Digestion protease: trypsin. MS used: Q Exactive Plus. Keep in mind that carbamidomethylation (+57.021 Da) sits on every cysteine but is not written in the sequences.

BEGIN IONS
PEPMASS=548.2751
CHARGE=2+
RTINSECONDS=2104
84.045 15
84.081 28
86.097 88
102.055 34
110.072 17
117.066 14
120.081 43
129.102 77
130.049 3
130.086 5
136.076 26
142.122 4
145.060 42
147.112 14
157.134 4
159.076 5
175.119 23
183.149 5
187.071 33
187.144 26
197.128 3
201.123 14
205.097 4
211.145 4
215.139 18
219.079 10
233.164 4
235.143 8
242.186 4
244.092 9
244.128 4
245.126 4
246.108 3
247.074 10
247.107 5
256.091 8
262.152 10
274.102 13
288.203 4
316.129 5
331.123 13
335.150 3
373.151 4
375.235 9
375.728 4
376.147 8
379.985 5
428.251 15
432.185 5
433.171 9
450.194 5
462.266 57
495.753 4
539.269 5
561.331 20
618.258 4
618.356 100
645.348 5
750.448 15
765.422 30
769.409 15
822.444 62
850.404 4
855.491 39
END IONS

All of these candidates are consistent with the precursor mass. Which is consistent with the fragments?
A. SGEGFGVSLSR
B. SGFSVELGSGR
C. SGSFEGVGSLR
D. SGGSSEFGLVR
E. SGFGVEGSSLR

Answer: A

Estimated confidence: almost certain, 99%
Fragment matches: 175.119 = y(1), 262.152 = y(2), 375.235 = y(3), 462.266 = y(4), 561.331 = y(5), 618.356 = y(6), 765.422 = y(7), 822.444 = y(8), 145.060 = b(2), 274.102 = b(3), 331.123 = b(4), 245.126 = y(2)-NH3, 495.753 = y(10)-H2O++, 256.091 = b(3)-H2O, 117.066 = a(2), 246.108 = a(3), 539.269 = p-H2O++, 159.076 = internal-GE-CO, 187.071 = internal-GE, 201.123 = internal-SL, 205.097 = internal-GF, 244.092 = internal-GEG, 244.128 = internal-GVS, 84.045 = imm E-H2O, 86.097 = imm L/I, 102.055 = imm E, 120.081 = imm F